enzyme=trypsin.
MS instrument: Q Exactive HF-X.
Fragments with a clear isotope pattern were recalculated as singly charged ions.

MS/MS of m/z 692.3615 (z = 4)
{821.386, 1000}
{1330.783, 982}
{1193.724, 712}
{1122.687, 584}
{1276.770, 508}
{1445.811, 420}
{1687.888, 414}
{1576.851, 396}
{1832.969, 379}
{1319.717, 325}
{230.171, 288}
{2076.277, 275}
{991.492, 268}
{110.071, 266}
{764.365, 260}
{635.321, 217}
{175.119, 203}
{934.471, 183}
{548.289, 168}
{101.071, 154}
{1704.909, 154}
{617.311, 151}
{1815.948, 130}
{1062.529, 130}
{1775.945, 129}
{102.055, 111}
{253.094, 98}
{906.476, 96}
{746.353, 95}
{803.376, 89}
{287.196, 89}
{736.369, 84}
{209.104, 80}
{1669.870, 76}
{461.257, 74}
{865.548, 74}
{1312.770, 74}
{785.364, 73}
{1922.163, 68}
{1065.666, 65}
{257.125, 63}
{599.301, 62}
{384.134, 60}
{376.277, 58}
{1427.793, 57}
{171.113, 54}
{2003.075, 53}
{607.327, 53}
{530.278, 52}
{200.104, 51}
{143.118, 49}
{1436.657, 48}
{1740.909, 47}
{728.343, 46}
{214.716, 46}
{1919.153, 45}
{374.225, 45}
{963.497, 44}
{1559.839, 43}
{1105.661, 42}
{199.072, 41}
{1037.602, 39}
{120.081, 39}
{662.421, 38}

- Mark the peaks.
  Imm-Q = 101.071, Imm-E = 102.055, Imm-H = 110.071, Imm-F = 120.081, int(GL-CO) = 143.118, int(GL) = 171.113, y1 = 175.119, int(AQ) = 200.104, int(HA) = 209.104, tag ion = 230.171, int(DH) = 253.094, int(GAQ) = 257.125, b1 = 287.196, b2 = 374.225, int(MDH) = 384.134, b3 = 461.257, b4-H2O = 530.278, b4 = 548.289, a5 = 607.327, b5-H2O = 617.311, b5 = 635.321, y3-NH3 = 662.421, a6 = 736.369, b6-H2O = 746.353, b6 = 764.365, b7-H2O = 803.376, b7 = 821.386, y5 = 865.548, a8 = 906.476, b8 = 934.471, a9 = 963.497, b9 = 991.492, b10 = 1062.529, y7 = 1065.666, y8-NH3 = 1105.661, y8 = 1122.687, y9 = 1193.724, y10-H2O = 1312.770, y10 = 1330.783, y11-H2O = 1427.793, b13 = 1436.657, y11 = 1445.811, y12 = 1576.851, y13-NH3 = 1687.888, y13 = 1704.909, y14 = 1775.945, y15-NH3 = 1815.948, y15 = 1832.969, y17 = 2003.075

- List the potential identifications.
  (tmt)-GSSSSEGLGAQMDHAGTVSVFK(tmt)R [firm, 99%]

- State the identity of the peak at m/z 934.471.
  The peak at m/z 934.471 is the ion b8, which here means the first 8 residues (GSSSSEGL), charge 1+.

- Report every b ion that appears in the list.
  b1, b2, b3, b4, b5, b6, b7, b8, b9, b10 and b13.